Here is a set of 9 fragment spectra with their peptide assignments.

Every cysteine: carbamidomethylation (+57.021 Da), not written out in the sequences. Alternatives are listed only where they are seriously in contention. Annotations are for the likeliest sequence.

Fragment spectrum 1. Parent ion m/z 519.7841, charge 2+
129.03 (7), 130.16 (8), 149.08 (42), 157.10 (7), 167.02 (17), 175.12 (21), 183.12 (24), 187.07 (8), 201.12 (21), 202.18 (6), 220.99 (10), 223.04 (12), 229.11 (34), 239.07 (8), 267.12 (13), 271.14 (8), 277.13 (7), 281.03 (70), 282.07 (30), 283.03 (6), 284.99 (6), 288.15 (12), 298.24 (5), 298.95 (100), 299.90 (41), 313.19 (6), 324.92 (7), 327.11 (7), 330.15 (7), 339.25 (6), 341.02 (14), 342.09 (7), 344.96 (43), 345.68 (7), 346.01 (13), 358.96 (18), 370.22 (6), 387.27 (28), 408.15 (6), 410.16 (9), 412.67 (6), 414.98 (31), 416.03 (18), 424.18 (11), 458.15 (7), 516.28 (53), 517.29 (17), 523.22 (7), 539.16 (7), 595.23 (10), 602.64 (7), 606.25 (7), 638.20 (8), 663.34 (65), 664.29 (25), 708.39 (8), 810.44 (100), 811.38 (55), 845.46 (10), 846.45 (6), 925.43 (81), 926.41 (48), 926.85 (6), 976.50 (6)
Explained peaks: y1 (175.12) | y2 (288.15) | y3 (387.27) | y4 (516.28) | y5 (663.34) | y6 (810.44) | y7 (925.43) | b2 (229.11) | b4 (523.22) | y1-H2O (157.10) | y2-NH3 (271.14) | y3-NH3 (370.22) | a2 (201.12) | y4 13C (517.29) | y5 13C (664.29) | y6 13C (811.38) | y7 13C (926.41)
Ranked matches:
1. IDFFEVIR - high
Calculated monoisotopic mass: 1037.5546 Da | Precursor mass error: -0.9 ppm | Matched intensity: 45% | Backbone bonds with an ion: 7 of 7 | Taxon: Trichodesmium erythraeum

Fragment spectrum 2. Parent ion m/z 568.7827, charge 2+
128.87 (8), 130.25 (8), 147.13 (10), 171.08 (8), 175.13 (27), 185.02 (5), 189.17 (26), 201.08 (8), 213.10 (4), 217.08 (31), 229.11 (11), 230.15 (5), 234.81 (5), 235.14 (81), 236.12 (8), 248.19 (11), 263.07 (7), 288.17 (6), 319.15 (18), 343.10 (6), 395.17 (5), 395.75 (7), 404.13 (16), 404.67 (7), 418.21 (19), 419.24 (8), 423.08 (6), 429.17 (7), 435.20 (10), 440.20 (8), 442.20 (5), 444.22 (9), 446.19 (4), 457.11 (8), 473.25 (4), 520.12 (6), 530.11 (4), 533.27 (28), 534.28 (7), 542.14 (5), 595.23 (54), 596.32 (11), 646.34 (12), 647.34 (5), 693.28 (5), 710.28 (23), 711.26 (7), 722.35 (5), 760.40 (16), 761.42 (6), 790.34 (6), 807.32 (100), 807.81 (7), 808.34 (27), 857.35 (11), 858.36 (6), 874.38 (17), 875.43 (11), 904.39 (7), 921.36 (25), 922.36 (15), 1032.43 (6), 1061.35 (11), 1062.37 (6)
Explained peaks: y1 (147.13) | y2 (248.19) | y3 (319.15) | y4 (418.21) | y5 (533.27) | y6 (646.34) | y7 (760.40) | y8 (874.38) | b2 (263.07) | y8-NH3 (857.35) | b4-H2O (473.25) | a2 (235.14) | a7 (790.34) | y4 13C (419.24) | y5 13C (534.28) | y6 13C (647.34) | y7 13C (761.42) | y8-NH3 13C (858.36) | y8 13C (875.43)
Ranked matches:
1. DFNNLDVATK - high
Calculated monoisotopic mass: 1135.5510 Da | Precursor mass error: -0.1 ppm | Matched intensity: 33% | Backbone bonds with an ion: 8 of 9 | Taxon: Trichodesmium erythraeum

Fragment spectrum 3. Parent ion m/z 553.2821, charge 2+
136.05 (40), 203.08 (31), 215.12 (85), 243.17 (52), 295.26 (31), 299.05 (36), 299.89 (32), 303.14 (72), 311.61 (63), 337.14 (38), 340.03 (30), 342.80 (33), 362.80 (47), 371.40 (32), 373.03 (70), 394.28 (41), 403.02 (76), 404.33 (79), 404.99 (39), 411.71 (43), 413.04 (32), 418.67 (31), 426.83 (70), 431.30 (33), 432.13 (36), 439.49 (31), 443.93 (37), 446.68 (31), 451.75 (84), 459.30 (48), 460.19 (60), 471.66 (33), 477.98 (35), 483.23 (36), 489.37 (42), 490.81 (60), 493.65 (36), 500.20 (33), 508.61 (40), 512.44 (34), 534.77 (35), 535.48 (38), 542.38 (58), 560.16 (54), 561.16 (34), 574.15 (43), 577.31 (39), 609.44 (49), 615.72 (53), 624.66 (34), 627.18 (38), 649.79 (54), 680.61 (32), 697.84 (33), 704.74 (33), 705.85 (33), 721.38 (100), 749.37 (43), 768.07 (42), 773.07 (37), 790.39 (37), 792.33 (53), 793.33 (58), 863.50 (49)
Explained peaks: y3 (303.14) | y5 (459.30) | y7 (721.38) | y8 (792.33) | y9 (863.50) | b2 (243.17) | b5 (500.20) | a2 (215.12)
Ranked matches:
1. ELAADM[Oxidation]GVVGK - high
Calculated monoisotopic mass: 1104.5485 Da | Precursor mass error: +1.0 ppm | Matched intensity: 17% | Backbone bonds with an ion: 6 of 10 | Taxon: Trichodesmium erythraeum

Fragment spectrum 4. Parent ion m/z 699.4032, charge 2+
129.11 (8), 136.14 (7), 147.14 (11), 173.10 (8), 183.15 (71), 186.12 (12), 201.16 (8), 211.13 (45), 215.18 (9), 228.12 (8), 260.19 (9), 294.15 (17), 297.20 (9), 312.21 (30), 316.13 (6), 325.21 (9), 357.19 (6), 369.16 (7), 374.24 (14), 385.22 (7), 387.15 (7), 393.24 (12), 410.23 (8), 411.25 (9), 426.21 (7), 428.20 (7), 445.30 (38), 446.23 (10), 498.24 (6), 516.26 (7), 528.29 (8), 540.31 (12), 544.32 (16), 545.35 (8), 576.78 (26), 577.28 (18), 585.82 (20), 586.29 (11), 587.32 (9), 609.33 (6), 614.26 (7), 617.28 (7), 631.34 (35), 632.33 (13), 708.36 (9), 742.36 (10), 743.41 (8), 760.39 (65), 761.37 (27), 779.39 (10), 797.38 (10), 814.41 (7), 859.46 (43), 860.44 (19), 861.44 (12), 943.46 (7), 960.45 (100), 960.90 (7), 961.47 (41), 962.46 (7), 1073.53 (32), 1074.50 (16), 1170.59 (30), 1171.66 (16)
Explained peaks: y1 (147.14) | y2 (260.19) | y3 (374.24) | y4 (445.30) | y5 (544.32) | y6 (631.34) | y7 (760.39) | y8 (859.46) | y9 (960.45) | y10 (1073.53) | y11 (1170.59) | y11^2 (585.82) | b3 (228.12) | b4 (325.21) | y1-H2O (129.11) | y3-NH3 (357.19) | y4-NH3 (428.20) | y6-NH3 (614.26) | y7-H2O (742.36) | y9-NH3 (943.46) | y10-H2O^2 (528.29) | y11-H2O^2 (576.78) | a4 (297.20) | a5 (410.23) | y4 13C (446.23) | y5 13C (545.35) | y6 13C (632.33) | y7 13C (761.37) | y8 13C (860.44) | y10 13C (1074.50) | y11 13C (1171.66)
Ranked matches:
1. GGIPLTVESVANIK - high
Calculated monoisotopic mass: 1396.7926 Da | Precursor mass error: -0.5 ppm | Matched intensity: 59% | Backbone bonds with an ion: 11 of 13 | Taxon: Trichodesmium erythraeum

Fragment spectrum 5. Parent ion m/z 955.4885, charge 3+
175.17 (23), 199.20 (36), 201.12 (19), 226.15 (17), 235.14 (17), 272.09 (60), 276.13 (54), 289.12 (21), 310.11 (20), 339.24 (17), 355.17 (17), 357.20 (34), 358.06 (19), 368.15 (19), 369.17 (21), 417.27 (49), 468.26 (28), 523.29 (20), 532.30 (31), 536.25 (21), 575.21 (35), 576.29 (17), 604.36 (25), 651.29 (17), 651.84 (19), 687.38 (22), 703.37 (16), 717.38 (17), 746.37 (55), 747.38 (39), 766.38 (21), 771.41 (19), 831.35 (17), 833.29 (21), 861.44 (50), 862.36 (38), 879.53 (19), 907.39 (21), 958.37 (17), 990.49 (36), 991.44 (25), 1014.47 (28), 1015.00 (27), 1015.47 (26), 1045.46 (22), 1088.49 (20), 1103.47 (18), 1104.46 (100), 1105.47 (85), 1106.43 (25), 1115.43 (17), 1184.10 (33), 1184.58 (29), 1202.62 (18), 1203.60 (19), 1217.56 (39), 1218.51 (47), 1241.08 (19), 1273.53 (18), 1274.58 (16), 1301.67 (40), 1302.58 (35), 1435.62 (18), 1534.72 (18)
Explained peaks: y1 (175.17) | y3 (417.27) | y4 (532.30) | y6 (746.37) | y7 (861.44) | y8 (990.49) | y9 (1104.46) | y10 (1217.56) | y12 (1435.62) | y23^2 (1241.08) | b3 (272.09) | b10 (907.39) | b12 (1103.47) | b13 (1202.62) | b14 (1301.67) | b14^2 (651.84) | b5-H2O (468.26) | b13-H2O (1184.58) | a4 or b8^2 (357.20) | y8 13C (991.44) | y9 13C (1105.47) | b14 13C (1302.58)
Ranked matches:
1. VGDITIGGGHPVVVQSMINEDTLDIER - high
Calculated monoisotopic mass: 2863.4386 Da | Precursor mass error: +1.8 ppm | Matched intensity: 46% | Backbone bonds with an ion: 15 of 26 | Taxon: Trichodesmium erythraeum

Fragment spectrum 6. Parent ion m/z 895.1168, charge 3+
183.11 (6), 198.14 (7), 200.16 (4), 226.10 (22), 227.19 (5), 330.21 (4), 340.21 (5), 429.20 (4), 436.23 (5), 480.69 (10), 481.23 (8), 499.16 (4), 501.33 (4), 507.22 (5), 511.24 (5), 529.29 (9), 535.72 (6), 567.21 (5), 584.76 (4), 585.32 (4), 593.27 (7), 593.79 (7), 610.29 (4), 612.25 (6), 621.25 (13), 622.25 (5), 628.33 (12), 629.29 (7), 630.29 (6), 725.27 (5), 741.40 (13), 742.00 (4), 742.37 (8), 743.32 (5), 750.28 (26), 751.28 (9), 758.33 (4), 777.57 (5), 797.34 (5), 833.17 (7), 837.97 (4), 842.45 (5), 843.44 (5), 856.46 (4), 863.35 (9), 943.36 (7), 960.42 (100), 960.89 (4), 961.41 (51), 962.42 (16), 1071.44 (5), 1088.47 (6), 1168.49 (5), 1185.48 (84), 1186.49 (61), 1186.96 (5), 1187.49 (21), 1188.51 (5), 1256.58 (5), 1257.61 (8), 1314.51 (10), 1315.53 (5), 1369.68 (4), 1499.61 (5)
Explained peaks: y3 (436.23) | y4 (507.22) | y5 (621.25) | y6 (750.28) | y7 (863.35) | y8 (960.42) | y8^2 (480.69) | y9 (1088.47) | y10 (1185.48) | y10^2 (593.27) | y11 (1314.51) | b2 (200.16) | b5 (529.29) | b6 (628.33) | b7 (741.40) | b8 (842.45) | b12 (1256.58) | b13 (1369.68) | y8-NH3 (943.36) | y9-NH3 (1071.44) | y10-NH3 (1168.49) | b2-NH3 (183.11) | b5-H2O (511.24) | b6-H2O (610.29) | y5 13C (622.25) | y6 13C (751.28) | y10 13C (1186.49) | y11 13C (1315.53)
Ranked matches:
1. AKDTIVLTNGENIEPQPIENACTR - high
Calculated monoisotopic mass: 2682.3283 Da | Precursor mass error: +0.1 ppm | Matched intensity: 61% | Backbone bonds with an ion: 15 of 23 | Taxon: Trichodesmium erythraeum

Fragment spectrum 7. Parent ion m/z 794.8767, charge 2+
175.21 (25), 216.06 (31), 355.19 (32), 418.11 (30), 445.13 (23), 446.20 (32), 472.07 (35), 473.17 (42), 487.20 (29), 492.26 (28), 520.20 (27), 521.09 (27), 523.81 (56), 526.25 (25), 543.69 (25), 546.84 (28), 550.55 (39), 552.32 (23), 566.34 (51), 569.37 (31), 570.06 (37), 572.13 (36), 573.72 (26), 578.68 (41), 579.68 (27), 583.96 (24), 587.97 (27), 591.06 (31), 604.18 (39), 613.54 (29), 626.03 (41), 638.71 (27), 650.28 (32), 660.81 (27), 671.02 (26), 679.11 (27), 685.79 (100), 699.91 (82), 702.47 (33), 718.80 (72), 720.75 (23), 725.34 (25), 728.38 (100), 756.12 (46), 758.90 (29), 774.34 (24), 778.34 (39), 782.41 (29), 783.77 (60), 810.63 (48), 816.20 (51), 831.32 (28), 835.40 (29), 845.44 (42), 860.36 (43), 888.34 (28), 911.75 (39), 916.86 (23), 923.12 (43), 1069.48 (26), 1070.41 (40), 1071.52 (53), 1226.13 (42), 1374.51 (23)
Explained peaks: y7 (774.34) | y8 (831.32) | y9 (888.34) | y9^2 (445.13) | b2 (216.06) | y10-H2O^2 (492.26)
Ranked matches:
1. SQENELGGGEAQELK - fairly high
Calculated monoisotopic mass: 1587.7376 Da | Precursor mass error: +0.8 ppm | Matched intensity: 7% | Backbone bonds with an ion: 4 of 14 | Taxon: Trichodesmium erythraeum

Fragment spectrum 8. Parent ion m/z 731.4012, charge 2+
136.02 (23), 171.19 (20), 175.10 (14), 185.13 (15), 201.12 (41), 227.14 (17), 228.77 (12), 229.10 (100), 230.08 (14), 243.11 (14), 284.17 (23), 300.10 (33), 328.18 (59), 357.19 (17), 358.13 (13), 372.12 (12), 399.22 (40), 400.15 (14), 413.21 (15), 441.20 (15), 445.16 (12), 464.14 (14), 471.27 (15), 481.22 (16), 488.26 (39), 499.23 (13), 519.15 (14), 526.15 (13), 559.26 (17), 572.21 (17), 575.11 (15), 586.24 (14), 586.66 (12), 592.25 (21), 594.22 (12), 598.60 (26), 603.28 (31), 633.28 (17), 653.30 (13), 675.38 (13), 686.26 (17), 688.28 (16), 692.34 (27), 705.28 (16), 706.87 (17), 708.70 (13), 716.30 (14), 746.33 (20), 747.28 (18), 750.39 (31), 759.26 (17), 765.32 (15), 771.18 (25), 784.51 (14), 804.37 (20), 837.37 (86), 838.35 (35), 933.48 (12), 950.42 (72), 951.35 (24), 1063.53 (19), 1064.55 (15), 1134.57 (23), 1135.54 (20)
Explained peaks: y4 (488.26) | y5 (603.28) | y6 (750.39) | y7 (837.37) | y8 (950.42) | y9 (1063.53) | y10 (1134.57) | b2 (229.10) | b3 (328.18) | b4 (399.22) | y3-NH3 (357.19) | y4-NH3 (471.27) | y5-NH3 (586.24) | y8-NH3 (933.48) | a2 (201.12) | a3 (300.10) | b4 13C (400.15) | y7 13C (838.35) | y8 13C (951.35) | y9 13C (1064.55) | y10 13C (1135.54)
Ranked matches:
1. VEVAIISFDNQVK - high
Calculated monoisotopic mass: 1460.7875 Da | Precursor mass error: +0.2 ppm | Matched intensity: 51% | Backbone bonds with an ion: 8 of 12 | Taxon: Trichodesmium erythraeum

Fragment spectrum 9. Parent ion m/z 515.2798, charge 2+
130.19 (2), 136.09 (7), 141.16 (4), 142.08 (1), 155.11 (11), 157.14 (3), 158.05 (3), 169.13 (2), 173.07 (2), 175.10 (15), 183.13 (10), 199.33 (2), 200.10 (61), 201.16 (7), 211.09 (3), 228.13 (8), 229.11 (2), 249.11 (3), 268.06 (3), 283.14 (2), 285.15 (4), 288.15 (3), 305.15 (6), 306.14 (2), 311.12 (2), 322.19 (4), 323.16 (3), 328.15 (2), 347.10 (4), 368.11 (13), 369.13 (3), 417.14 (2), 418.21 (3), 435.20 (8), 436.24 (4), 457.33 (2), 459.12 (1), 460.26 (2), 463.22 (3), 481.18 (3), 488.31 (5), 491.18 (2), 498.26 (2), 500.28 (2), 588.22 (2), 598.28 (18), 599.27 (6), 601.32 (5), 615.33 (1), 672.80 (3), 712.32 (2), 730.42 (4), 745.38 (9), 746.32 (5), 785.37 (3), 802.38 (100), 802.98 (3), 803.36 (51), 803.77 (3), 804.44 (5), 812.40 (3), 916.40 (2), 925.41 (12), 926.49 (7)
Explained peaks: y1 (175.10) | y2 (322.19) | y3 (435.20) | y4 (598.28) | y5 (745.38) | y6 (802.38) | b2 (228.13) | b3 (285.15) | y1-H2O (157.14) | y2-NH3 (305.15) | y3-NH3 (418.21) | y6-NH3 (785.37) | b2-NH3 (211.09) | b3-NH3 (268.06) | a2 (200.10) | imm. Y (136.09) | y4 13C (599.27) | y5 13C (746.32)
Ranked matches:
1. NIGFYIFR - high
Calculated monoisotopic mass: 1028.5444 Da | Precursor mass error: +0.7 ppm | Matched intensity: 56% | Backbone bonds with an ion: 6 of 7 | Taxon: Trichodesmium erythraeum

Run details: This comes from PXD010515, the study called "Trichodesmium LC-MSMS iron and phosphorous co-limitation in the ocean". Sample from Trichodesmium erythraeum IMS101. Recorded for this sample: strain: IMS101. Proteins were proteolysed with trypsin. The mass spectrometer was Orbitrap Fusion. Expect fragment mass errors of up to 0.5 m/z.